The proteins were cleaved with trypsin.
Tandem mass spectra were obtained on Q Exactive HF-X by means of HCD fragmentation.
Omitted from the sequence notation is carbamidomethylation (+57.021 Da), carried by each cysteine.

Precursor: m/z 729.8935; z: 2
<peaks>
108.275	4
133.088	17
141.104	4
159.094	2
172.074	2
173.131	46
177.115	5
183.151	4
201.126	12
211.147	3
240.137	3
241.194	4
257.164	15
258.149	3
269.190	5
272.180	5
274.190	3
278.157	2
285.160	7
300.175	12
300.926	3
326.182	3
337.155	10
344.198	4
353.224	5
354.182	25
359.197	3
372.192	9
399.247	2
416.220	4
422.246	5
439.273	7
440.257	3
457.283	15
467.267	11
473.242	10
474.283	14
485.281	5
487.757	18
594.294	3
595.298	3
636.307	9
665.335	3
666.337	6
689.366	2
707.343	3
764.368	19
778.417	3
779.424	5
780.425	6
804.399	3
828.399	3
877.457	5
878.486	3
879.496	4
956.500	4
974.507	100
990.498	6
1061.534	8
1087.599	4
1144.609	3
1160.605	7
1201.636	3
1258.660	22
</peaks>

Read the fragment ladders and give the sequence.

The 2+ precursor at m/z 729.8935 corresponds to a neutral mass of 1457.772 Da.

The y ladder begins at 19.018 (water plus a proton) and is read from the C-terminus:
y 359.197: +340.179 = a gap, not read here
y 416.220: +57.023 = G
y 473.242: +57.022 = G
y 636.307: +163.065 = Y
y 707.343: +71.036 = A
y 764.368: +57.025 = G
y 877.457: +113.089 = L/I
y 974.507: +97.050 = P
y 1087.599: +113.092 = L/I
y 1144.609: +57.010 = G
y 1201.636: +57.027 = G
y 1258.660: +57.024 = G
From the last y ion to the intact peptide (MH+): 200.12 = possibly L/I + S, or T + V

b ions read from the N-terminal end; the starting point is a proton (1.007):
b2 201.126: +200.119 = possibly L/I + S, or T + V
b3 258.149: +57.023 = G
b 372.192: +114.043 = perhaps N, or G + G
b 485.281: +113.089 = L/I

Reading, N- to C-terminus: [gap 200.119]GGGLPLGAYGG[gap 340.179] (unresolved stretches are given as masses). Any L could be I.

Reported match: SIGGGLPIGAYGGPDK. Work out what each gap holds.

- SI: calculated 200.116, observed 200.119
- PDK: calculated 340.175, observed 340.179
The peptide's calculated mass is 1457.751 Da.

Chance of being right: 0.99
Annotated peaks: 172.074 [int GGG], 173.131 [a2], 183.151 [int LP-28], 201.126 [b2], 211.147 [int LP], 240.137 [b3-18], 258.149 [b3], 285.160 [int IGGG], 344.198 [a5], 354.182 [b5-18], 359.197 [y3], 372.192 [b5], 416.220 [y4], 457.283 [a6], 467.267 [b6-18], 473.242 [y5], 485.281 [b6], 487.757 [y10^2], 636.307 [y6], 707.343 [y7], 764.368 [y8], 877.457 [y9], 956.500 [y10-18], 974.507 [y10], 1087.599 [y11], 1144.609 [y12], 1201.636 [y13], 1258.660 [y14]
Another precursor seems to contribute: LWVASVDTQADVR, 2+, precursor 730.39. Ions: 274.190 [y2], 300.175 [b2], 399.247 [b3], 689.366 [y6], 804.399 [y7], 990.498 [y9], 1061.534 [y10], 1160.605 [y11]